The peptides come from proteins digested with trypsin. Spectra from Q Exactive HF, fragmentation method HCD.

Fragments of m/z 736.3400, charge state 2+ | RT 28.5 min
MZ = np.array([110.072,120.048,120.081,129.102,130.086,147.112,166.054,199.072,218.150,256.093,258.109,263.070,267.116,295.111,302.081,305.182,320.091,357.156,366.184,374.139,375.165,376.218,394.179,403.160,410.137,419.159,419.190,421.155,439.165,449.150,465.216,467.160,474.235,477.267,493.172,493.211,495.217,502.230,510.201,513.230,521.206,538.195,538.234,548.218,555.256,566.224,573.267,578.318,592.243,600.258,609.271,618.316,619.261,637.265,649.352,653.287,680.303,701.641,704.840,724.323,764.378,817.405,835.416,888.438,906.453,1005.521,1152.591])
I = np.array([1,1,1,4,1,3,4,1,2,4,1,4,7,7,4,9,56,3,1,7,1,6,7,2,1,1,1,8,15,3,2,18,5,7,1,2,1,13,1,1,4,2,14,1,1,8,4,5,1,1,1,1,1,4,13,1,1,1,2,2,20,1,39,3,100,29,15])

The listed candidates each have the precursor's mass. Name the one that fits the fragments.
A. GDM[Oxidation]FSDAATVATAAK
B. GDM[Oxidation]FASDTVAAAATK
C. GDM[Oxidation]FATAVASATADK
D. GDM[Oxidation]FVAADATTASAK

GDM[Oxidation]FVAADATTASAK, listed as D.

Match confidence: very strong, 99%
Fragment ions: 120.081 = imm(F); 129.102 = y_1-H2O; 130.086 = y_1-NH3; 147.112 = y_1; 218.150 = y_2; 256.093 = b_3-CH4SO; 258.109 = int. AAD; 263.070 = int. DM[Oxidation]; 267.116 = int. M[Oxidation]F-CO; 295.111 = int. M[Oxidation]F; 302.081 = b_3-H2O; 305.182 = y_3; 320.091 = b_3; 376.218 = y_4; 394.179 = int. M[Oxidation]FV; 403.160 = b_4-CH4SO; 410.137 = int. DM[Oxidation]F; 439.165 = a_4; 449.150 = b_4-H2O; 465.216 = int. M[Oxidation]FVA; 467.160 = b_4; 477.267 = y_5; 502.230 = b_5-CH4SO; 538.234 = a_5; 548.218 = b_5-H2O; 566.224 = b_5; 573.267 = b_6-CH4SO; 578.318 = y_6; 609.271 = a_6; 637.265 = b_6; 649.352 = y_7; 764.378 = y_8; 817.405 = y_9-H2O; 835.416 = y_9; 888.438 = y_10-H2O; 906.453 = y_10; 1005.521 = y_11; 1152.591 = y_12